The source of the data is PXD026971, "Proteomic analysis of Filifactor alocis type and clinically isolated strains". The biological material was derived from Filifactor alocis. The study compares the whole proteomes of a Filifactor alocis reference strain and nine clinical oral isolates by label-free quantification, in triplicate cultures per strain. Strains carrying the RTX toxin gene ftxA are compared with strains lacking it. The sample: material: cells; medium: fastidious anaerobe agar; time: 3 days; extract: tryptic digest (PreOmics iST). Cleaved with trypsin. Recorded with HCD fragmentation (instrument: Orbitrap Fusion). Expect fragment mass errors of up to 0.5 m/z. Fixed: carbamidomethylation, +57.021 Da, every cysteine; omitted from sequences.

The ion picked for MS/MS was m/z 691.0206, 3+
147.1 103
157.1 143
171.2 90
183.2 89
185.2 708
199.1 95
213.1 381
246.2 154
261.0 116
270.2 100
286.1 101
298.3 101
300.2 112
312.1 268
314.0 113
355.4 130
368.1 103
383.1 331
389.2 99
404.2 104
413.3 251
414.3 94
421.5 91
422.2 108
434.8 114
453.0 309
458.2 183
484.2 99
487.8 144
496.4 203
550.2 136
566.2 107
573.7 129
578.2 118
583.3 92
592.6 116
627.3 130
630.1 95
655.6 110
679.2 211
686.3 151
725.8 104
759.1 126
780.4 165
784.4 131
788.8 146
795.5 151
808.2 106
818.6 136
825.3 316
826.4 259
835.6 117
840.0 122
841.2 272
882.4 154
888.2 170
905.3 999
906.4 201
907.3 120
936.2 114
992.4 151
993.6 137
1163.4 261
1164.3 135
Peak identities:
- y1, 147.1
- y3, 422.2
- y4, 550.2
- y5, 679.2
- y6, 808.2
- y7, 905.3
- y7^2, 453.0
- y8, 992.4
- y10, 1163.4
- y15^2, 788.8
- b2, 213.1
- b3, 312.1
- b4, 383.1
- b5, 496.4
- b9, 795.5
- b17^2, 825.3
- y3-H2O, 404.2
- a2, 185.2
- y7+i, 906.4
- y10+i, 1164.3
Peptide candidates:
  IVVALGGNALGNSPEEQM[Oxidation]QK (confidence 99%)
Modifications: oxidation on M18
Calculated monoisotopic mass: 2070.0416 Da
Precursor error: -0.8 ppm
Matched intensity: 48%
Bond coverage: 13 of 19
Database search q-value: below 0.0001
Source protein: Carbamate kinase (arcC, D6GSH7)
Position in protein: 4-23
Residues whose order the peaks leave open: I1-V2, G6-A9, G11-N12, M18-Q19